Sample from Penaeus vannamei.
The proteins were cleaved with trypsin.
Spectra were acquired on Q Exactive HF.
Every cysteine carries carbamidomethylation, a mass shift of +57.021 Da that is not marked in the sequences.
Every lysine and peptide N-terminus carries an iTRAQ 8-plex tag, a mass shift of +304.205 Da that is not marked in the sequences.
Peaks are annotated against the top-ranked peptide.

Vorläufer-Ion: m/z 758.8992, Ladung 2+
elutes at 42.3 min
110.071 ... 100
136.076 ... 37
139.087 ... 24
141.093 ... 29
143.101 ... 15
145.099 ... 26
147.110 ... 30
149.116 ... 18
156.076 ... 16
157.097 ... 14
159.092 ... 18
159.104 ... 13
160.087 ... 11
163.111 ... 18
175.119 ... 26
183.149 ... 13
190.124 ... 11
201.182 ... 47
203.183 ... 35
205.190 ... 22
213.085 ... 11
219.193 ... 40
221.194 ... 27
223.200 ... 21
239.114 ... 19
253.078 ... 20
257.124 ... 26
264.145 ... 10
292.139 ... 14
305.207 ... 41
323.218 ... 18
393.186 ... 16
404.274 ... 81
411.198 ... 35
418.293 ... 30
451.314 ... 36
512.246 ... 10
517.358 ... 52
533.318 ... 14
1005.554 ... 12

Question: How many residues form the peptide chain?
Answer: Peptide length = 11 residues.

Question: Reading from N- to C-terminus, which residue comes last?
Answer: T, threonine.

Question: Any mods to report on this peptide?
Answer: Nope.

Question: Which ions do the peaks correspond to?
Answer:
* 257.124 = y2 +HT
* 411.198 = y4 +PG
* 512.246 = y5 +T
* 517.358 = b2 +VL
* 1005.554 = b6
* 239.114 = y2-H2O
* 393.186 = y4-H2O
* 292.139 = internal PGH
* 110.071 = immonium H

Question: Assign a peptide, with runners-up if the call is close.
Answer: VLPEFDTPGHT
How sure: near certain

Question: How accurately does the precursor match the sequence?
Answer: From the calculated m/z, 758.9011, an error of -2.5 ppm follows.